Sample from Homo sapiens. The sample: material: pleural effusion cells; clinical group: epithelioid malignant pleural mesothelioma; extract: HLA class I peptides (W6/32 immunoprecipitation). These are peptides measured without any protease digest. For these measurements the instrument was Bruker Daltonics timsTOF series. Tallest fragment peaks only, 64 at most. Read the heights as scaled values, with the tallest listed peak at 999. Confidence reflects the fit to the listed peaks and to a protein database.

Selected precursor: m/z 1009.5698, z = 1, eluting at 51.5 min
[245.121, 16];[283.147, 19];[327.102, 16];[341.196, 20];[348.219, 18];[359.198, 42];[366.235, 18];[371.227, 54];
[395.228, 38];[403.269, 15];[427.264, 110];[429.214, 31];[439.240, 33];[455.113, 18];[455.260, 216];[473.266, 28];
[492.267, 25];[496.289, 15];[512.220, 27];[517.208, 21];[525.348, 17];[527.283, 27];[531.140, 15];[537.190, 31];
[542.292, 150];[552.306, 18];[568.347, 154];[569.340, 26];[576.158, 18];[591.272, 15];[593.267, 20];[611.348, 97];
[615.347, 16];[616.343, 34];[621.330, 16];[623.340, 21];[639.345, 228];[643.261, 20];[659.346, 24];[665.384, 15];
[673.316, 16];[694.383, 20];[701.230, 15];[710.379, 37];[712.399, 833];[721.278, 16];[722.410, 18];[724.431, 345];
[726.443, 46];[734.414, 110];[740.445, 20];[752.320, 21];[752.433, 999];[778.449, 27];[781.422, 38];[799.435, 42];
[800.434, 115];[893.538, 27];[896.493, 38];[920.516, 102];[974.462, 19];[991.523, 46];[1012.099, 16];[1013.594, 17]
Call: LPSPPFLPAA (99%)
Modified residues: none | Elemental formula: C50H76N10O12 | Monoisotopic mass: 1008.5644 Da | Share of listed intensity explained: 68% | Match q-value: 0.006 | Protein's organism: Homo sapiens | Measured neutral mass: 1008.563 Da
Matched peaks:
y4	371.227
y6	615.347
y7	712.399
y8	799.435
y9	896.493
b4	395.228
b6	639.345
b7	752.433
b9	920.516
y8-18	781.422
b6-18	621.330
b7-18	734.414
a6	611.348
a7	724.431
int SPPF	429.214
int PPFL	455.260